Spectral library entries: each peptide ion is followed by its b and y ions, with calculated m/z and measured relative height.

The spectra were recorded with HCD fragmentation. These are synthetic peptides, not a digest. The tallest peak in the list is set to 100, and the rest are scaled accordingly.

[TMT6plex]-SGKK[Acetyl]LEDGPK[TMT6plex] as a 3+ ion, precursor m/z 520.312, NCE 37
237.168	20	y(2)(2+)
265.679	4	y(3)(2+)
336.716	36	b(4)(2+)
374.224	1	b(2)
376.276	41	y(1)
393.258	8	b(5)(2+)
457.779	3	b(6)(2+)
473.328	49	y(2)
502.319	40	b(3)
515.293	1	b(7)(2+)
530.350	100	y(3)
645.377	43	y(4)
672.424	25	b(4)
774.419	37	y(5)
785.508	4	b(5)
887.504	8	y(6)
914.551	2	b(6)

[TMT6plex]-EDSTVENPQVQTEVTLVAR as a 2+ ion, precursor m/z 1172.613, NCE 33
175.119	22	y(1)
246.156	18	y(2)
359.213	18	b(1)
474.240	100	b(2)
559.356	15	y(5)
561.272	22	b(3)
658.425	19	y(6)
662.319	46	b(4)
761.388	55	b(5)
888.515	17	y(8)
890.430	78	b(6)
1004.473	89	b(7)
1016.573	28	y(9)
1229.585	13	b(9)
1328.653	20	b(10)
1340.753	75	y(12)
1454.796	26	y(13)
1583.839	21	y(14)

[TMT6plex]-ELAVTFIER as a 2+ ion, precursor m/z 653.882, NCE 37
175.119	100	y(1)
304.162	9	y(2)
359.213	65	b(1)
417.246	5	y(3)
472.297	36	b(2)
543.334	72	b(3)
564.314	9	y(4)
642.402	67	b(4)
665.362	16	y(5)
743.450	87	b(5)
764.430	17	y(6)
835.467	32	y(7)
890.518	44	b(6)
948.551	54	y(8)
1003.603	14	b(7)
1132.645	21	b(8)

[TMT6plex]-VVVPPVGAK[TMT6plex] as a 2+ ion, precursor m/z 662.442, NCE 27
329.239	24	b(1)
376.276	4	y(1)
399.258	17	y(6)(2+)
428.307	32	b(2)
447.313	1	y(2)
504.334	6	y(3)
527.375	100	b(3)
624.428	2	b(4)
700.456	7	y(5)
797.508	79	y(6)
820.549	2	b(6)
896.577	9	y(7)
948.608	1	b(8)
995.645	8	y(8)

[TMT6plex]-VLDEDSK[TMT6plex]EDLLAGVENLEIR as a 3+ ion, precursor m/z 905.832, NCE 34
175.119	23	y(1)
288.203	43	y(2)
329.239	30	b(1)
417.246	2	y(3)
442.323	11	b(2)
557.350	32	b(3)
623.358	6	b(7)(2+)
644.373	15	y(5)
686.392	6	b(4)
687.879	11	b(8)(2+)
745.393	100	b(9)(2+)
773.415	9	y(6)
801.419	43	b(5)
801.935	32	b(10)(2+)
858.477	30	b(11)(2+)
872.484	4	y(7)
893.996	23	b(12)(2+)
914.523	4	y(14)(2+)
922.506	26	b(13)(2+)
929.505	21	y(8)
958.039	53	y(15)(2+)
972.041	13	b(14)(2+)
1000.542	23	y(9)
1015.552	6	y(16)(2+)
1036.562	13	b(15)(2+)
1080.073	23	y(17)(2+)
1093.583	13	b(16)(2+)
1113.626	15	y(10)
1137.587	6	y(18)(2+)
1150.125	4	b(17)(2+)
1194.129	17	y(19)(2+)
1214.647	11	b(18)(2+)
1226.710	32	y(11)
1271.189	13	b(19)(2+)
1341.737	6	y(12)
1470.780	4	y(13)